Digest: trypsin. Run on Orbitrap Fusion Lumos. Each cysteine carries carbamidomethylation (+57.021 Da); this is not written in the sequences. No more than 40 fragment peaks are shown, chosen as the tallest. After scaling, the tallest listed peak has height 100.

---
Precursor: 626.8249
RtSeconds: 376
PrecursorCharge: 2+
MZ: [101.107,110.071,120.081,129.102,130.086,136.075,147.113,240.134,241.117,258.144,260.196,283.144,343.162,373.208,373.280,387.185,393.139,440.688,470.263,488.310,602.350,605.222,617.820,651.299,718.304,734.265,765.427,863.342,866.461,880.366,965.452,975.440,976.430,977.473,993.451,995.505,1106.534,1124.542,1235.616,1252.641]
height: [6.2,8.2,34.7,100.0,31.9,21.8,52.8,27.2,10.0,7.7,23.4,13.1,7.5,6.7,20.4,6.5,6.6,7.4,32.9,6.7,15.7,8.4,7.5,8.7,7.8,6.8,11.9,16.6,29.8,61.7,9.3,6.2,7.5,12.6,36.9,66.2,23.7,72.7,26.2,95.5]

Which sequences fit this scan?
#1 KEETYNDLIK [confident]

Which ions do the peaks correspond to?
y1-H2O 129.102
parent 1252.641
y9 1124.542
y8 995.505
b7 880.366
y1 147.113
b8 993.451
y1-NH3 130.086
y7 866.461
b2-H2O 240.134
b9 1106.534
y2 260.196
immonium Y 136.075
y3 373.280
b7-NH3 863.342
y5 602.350
b2-NH3 241.117
a8 965.452
b5 651.299
b2 258.144
parent-H2O^2 617.820
b8-NH3 976.430
internal-NDL 343.162
b7^2 440.688
y4 488.310
internal-YND 393.139
b3 387.185
b8-H2O 975.440
a1 101.107

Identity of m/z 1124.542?
m/z 1124.542 is due to y9, that is, the last 9 residues (EETYNDLIK), charge 1+.

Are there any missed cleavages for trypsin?
Uncut after K1; total 1.

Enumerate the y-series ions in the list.
y1, y2, y3, y4, y5, y7, y8 and y9.